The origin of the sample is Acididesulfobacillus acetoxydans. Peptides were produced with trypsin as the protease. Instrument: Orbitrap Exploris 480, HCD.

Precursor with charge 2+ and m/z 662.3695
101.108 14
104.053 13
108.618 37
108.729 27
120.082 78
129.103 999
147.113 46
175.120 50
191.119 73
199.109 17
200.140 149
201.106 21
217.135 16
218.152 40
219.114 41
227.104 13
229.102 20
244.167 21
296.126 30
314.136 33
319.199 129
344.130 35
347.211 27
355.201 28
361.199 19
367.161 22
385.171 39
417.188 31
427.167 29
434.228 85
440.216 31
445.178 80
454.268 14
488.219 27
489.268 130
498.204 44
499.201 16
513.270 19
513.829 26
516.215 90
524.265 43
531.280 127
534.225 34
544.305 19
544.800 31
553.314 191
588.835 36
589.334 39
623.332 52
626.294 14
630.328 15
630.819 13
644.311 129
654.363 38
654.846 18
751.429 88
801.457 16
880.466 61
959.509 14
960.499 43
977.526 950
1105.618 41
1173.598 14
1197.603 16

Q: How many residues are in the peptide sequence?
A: 10 residues long.

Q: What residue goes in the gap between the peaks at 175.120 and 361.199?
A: Peak-to-peak difference 186.079; matches tryptophan (W), residue mass 186.079.

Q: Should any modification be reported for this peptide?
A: None to report.

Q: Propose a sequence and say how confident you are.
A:
1. FAKPEKVYWR [confident]

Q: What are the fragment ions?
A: {"101.108": "K immonium", "120.082": "F immonium", "175.120": "y1", "191.119": "a2", "199.109": "internal PE-CO", "200.140": "internal AK", "201.106": "b2-H2O", "219.114": "b2", "227.104": "internal PE", "347.211": "b3", "355.201": "internal KPE", "361.199": "y2", "454.268": "internal PEKV", "489.268": "y7++", "524.265": "y3", "544.305": "y8-H2O++", "544.800": "y8-NH3++", "553.314": "y8++", "588.835": "y9++", "589.334": "y9++ isotope", "623.332": "y4", "751.429": "y5", "880.466": "y6", "959.509": "y7-H2O", "960.499": "y7-NH3", "977.526": "y7", "1105.618": "y8"}

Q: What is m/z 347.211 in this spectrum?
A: m/z 347.211 is due to b3, that is, the first 3 residues (FAK), charge 1+.

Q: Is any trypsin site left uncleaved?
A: Number missed: 1, directly after K6.

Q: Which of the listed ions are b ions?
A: b2 and b3.